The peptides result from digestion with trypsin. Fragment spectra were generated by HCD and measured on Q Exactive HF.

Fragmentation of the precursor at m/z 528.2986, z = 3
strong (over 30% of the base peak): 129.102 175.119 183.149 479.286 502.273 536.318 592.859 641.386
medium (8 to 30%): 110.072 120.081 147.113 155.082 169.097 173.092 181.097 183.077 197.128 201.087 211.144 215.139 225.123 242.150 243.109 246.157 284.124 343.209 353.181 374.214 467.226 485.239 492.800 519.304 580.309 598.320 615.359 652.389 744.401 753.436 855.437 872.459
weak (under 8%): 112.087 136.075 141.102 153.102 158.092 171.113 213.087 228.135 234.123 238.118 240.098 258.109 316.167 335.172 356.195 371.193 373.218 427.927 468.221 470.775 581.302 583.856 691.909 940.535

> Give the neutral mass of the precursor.
The value is 1581.874 Da, the product of (m/z − 1.00728) and 3.

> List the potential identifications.
EATPLSTLTGIRPAR - 99%

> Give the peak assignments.
y1 at 175.12, y2 at 246.16, y3 at 343.21, y9²⁺ at 492.80, y10²⁺ at 536.32, y11²⁺ at 592.86, y12²⁺ at 641.39, y12³⁺ at 427.93, y13²⁺ at 691.91, b2 at 201.09, y1-NH3 at 158.09, y6-NH3 at 652.39, y7-NH3 at 753.44, y11-H2O²⁺ at 583.86, b2-H2O at 183.08, b3-H2O at 284.12, a2 at 173.09, int(PA-CO) at 141.10, int(PA) at 169.10, int(GI) at 171.11, int(PL-CO) at 183.15, int(TL-H2O) at 197.13, int(PL) at 211.14, int(TL) at 215.14, immonium R-NH3 at 112.09